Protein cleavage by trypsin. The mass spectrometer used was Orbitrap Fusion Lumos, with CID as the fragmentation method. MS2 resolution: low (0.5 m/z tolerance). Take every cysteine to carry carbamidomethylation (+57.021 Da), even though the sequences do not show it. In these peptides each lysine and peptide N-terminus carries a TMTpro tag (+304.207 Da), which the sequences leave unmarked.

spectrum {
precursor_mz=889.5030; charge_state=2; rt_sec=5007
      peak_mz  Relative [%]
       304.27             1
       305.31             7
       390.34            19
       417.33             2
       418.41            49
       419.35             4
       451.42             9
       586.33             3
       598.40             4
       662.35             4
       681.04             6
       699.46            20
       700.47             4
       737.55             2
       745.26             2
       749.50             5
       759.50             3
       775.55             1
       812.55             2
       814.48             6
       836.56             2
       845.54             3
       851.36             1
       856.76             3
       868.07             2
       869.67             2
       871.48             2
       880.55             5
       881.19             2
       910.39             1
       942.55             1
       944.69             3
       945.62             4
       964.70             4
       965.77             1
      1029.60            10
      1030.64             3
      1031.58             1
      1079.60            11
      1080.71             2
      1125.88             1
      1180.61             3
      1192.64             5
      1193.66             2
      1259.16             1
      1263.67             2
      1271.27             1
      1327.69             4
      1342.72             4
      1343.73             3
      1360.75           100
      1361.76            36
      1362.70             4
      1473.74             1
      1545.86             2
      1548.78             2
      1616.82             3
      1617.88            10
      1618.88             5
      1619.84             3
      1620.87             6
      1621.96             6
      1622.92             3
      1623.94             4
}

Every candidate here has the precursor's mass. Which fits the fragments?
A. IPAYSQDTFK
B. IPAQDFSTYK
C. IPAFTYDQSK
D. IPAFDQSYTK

Candidate A.

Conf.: 0.99
Assigned peaks: 451.42 (y(1)), 598.40 (y(2)), 699.46 (y(3)), 814.48 (y(4)), 1029.60 (y(6)), 1192.64 (y(7)), 1263.67 (y(8)), 1360.75 (y(9)), 681.04 (y(9)++), 418.41 (b(1)), 586.33 (b(3)), 749.50 (b(4)), 964.70 (b(6)), 1079.60 (b(7)), 1180.61 (b(8)), 1327.69 (b(9)), 1342.72 (y(9)-H2O), 390.34 (a(1)), 880.55 (precursor-H2O++), 419.35 (b(1) iso1), 700.47 (y(3) iso1), 965.77 (b(6) iso1), 1030.64 (y(6) iso1), 1080.71 (b(7) iso1), 1193.66 (y(7) iso1), 1361.76 (y(9) iso1)